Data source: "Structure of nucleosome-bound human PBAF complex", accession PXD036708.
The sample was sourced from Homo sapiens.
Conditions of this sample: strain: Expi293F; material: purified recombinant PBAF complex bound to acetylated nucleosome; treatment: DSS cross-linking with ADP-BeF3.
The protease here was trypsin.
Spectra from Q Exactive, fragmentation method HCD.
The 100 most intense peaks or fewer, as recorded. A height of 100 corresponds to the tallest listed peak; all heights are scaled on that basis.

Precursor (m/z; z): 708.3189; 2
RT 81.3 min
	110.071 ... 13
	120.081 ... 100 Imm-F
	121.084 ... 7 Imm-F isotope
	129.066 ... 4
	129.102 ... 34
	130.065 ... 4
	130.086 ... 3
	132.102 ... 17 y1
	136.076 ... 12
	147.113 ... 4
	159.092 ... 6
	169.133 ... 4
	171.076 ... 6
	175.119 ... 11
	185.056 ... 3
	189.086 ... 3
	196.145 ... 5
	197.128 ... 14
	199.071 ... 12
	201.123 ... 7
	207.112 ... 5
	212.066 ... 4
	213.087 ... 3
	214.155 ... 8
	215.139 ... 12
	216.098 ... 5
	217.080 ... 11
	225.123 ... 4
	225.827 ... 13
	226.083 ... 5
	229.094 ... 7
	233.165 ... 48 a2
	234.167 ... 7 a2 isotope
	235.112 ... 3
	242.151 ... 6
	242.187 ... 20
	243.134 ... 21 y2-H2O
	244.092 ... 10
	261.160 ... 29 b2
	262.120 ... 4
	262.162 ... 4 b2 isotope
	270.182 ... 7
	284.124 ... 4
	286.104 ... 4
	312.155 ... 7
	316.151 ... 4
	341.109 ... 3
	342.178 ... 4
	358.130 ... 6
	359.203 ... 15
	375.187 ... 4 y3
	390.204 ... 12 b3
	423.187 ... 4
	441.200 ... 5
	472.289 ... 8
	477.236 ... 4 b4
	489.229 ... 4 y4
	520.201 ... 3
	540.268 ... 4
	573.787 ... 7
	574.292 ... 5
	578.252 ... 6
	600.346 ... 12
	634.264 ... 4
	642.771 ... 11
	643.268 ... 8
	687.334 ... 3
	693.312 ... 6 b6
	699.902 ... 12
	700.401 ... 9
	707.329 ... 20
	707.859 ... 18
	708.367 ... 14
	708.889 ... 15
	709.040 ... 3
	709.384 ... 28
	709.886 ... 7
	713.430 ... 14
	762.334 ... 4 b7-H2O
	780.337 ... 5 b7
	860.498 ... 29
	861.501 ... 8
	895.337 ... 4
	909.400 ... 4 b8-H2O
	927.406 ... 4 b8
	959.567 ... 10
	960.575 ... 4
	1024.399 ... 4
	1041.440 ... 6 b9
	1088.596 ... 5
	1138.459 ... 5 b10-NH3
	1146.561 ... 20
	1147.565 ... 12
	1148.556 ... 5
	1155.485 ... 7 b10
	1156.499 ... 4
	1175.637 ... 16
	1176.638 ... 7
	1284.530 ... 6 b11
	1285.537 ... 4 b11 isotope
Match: FLESTDSFNNEL
Conf.: almost certain, 99%
Mods: none
Elemental formula: C62H90N14O24
Theoretical neutral mass: 1414.6252 Da
Mass error: -1.4 ppm
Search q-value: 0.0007
Specificity: one end was not made by the enzyme